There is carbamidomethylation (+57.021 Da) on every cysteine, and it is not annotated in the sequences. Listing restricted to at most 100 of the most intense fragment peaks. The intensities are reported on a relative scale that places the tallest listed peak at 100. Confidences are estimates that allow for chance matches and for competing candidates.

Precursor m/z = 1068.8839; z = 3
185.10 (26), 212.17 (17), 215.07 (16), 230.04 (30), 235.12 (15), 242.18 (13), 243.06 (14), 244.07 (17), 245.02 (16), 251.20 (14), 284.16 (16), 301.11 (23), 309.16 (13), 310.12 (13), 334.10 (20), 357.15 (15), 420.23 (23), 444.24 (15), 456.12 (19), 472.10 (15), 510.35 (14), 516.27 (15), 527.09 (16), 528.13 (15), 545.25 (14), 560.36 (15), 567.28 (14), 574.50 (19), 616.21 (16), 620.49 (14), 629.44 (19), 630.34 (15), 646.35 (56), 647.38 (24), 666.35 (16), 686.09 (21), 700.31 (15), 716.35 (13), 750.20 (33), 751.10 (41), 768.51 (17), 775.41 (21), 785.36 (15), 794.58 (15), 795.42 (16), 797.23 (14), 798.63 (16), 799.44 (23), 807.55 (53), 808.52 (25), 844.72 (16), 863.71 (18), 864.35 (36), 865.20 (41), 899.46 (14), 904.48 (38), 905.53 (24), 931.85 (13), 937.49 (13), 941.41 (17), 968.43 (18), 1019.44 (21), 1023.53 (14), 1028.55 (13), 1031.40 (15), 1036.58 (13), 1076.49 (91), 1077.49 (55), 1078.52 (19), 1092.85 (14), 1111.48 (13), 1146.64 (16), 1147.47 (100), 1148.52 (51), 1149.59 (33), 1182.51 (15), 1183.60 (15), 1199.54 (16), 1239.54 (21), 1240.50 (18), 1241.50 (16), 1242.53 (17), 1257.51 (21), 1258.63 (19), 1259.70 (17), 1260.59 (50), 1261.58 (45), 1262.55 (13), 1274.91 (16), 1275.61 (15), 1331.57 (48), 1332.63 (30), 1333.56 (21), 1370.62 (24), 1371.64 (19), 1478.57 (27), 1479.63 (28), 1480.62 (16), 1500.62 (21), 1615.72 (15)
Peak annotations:
230.04  b2
301.11  b3
420.23  y3
510.35  y8++
545.25  b5
629.44  b11++
646.35  y5
647.38  y5 iso1
666.35  y12++
686.09  b12++
750.20  b13++
775.41  y6
795.42  b7
807.55  b14++
864.35  b15++
904.48  y7
905.53  y7 iso1
937.49  b16++
1019.44  y8
1023.53  b9
1076.49  y9
1077.49  y9 iso1
1147.47  y10
1148.52  y10 iso1
1239.54  b11-H2O
1242.53  y11-H2O
1257.51  b11
1258.63  b11 iso1
1260.59  y11
1261.58  y11 iso1
1331.57  y12
1332.63  y12 iso1
1370.62  b12
1371.64  b12 iso1
1478.57  y13
Candidate: TQALMLHIDSFIENLFALAGDEEPEVR[Label:13C(6)15N(4)]K[Label:13C(6)15N(2)], 99%
Formula: C130[13C]12H224N30[15N]6O45S | Precursor error: +0.2 ppm | Share of listed intensity explained: 50% | Backbone bonds with an ion: 19 of 27 | Organism: Homo sapiens | Precursor neutral mass: 3203.630 Da | Residues the ladder does not order: T1-Q2, L4-M5, L6-H7, I8-D9, S10-F11, P24-E25, V26-K28

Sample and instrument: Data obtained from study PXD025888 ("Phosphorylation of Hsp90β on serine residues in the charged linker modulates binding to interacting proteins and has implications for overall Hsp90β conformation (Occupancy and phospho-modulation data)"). Sample from Homo sapiens. The spectra were recorded on Orbitrap Fusion. Low-resolution MS/MS; allow 0.5 m/z on fragment masses.